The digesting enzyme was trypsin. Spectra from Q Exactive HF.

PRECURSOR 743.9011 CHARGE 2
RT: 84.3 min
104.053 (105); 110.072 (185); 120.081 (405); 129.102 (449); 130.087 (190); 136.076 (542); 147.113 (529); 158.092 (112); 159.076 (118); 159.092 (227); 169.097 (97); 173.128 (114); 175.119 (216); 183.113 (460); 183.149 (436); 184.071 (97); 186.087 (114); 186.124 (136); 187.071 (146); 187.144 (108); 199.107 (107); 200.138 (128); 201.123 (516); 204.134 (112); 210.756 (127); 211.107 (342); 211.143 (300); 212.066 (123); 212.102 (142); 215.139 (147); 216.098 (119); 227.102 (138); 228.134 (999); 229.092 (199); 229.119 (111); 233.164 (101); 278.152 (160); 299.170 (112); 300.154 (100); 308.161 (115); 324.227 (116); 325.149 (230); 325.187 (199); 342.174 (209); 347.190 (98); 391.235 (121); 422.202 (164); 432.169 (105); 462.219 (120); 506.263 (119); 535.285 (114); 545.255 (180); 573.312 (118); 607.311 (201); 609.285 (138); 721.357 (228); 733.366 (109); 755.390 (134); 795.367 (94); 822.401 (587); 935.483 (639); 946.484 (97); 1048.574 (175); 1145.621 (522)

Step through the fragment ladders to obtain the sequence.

Precursor m/z = 743.9011, charge = 2+, neutral mass = 1485.788 Da.

With water plus a proton (19.018) as the starting point, the y ladder from the C-terminus reads:
y1 147.113: +128.095 = K
y2 278.152: +131.039 = M
y3 391.235: +113.083 = L/I
y4 506.263: +115.028 = D
y5 607.311: +101.048 = T
y6 721.357: +114.046 = N
y7 822.401: +101.044 = T
y8 935.483: +113.082 = L/I
y9 1048.574: +113.091 = L/I
y10 1145.621: +97.047 = P
MH+ exceeds the last y ion by 341.17, corresponding to unidentified residues

b series, reading in from the N-terminus, initial value a proton (1.007):
b2 228.134: +227.127 = possibly A + R, or L/I + N, or Q + V (order not shown)
b3 342.174: +114.040 = N

Reading, N- to C-terminus: [227.127]NPLLTNTDLMK (unresolved stretches are given as masses). Any L could be I.

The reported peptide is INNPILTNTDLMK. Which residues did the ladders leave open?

The gap of 227.127 is IN, calculated 227.127.
Calculated mass 1485.786 Da; observed 1485.788 Da.

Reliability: 99%
Fragment assignments:
147.113 → y(1)
278.152 → y(2)
391.235 → y(3)
506.263 → y(4)
607.311 → y(5)
721.357 → y(6)
822.401 → y(7)
935.483 → y(8)
1048.574 → y(9)
1145.621 → y(10)
573.312 → y(10)^2
228.134 → b(2)
342.174 → b(3)
129.102 → y(1)-18
130.087 → y(1)-17
211.107 → b(2)-17
325.149 → b(3)-17
422.202 → b(4)-17
535.285 → b(5)-17
200.138 → a(2)
183.149 → int(PI-28)
187.144 → int(LT-28)
201.123 → int(DL-28)
211.143 → int(PI)
212.102 → int(NP)
215.139 → int(LT)
216.098 → int(TN)
229.092 → int(NN)
229.119 → int(DL)
324.227 → int(PIL)
325.187 → int(NPI)
432.169 → int(TNTD)
104.053 → imm M